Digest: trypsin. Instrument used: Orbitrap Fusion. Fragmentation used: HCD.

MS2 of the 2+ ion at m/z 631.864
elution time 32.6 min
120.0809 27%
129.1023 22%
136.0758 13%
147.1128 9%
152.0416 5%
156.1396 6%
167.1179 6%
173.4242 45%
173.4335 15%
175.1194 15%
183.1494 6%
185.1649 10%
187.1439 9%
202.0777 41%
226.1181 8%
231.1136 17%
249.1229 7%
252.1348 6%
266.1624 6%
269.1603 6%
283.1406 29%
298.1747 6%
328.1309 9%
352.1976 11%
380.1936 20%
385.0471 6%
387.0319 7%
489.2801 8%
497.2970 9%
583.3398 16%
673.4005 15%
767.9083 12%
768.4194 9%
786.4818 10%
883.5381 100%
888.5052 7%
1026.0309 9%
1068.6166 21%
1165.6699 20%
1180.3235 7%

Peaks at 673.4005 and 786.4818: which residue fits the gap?
The step is 113.0813; leucine or isoleucine (L/I) has residue mass 113.0841 and matches it.

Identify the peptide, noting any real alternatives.
PPGQPIALNVTR [99%]

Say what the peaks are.
a2 at 167.1179, y1 at 175.1194, int(QP) at 226.1181, b3 at 252.1348, int(PGQ) at 283.1406, a4 at 352.1976, b4 at 380.1936, y4 at 489.2801, y9-H2O²⁺ at 497.2970, y11²⁺ at 583.3398, y6 at 673.4005, y7 at 786.4818, y8 at 883.5381, y10 at 1068.6166, y11 at 1165.6699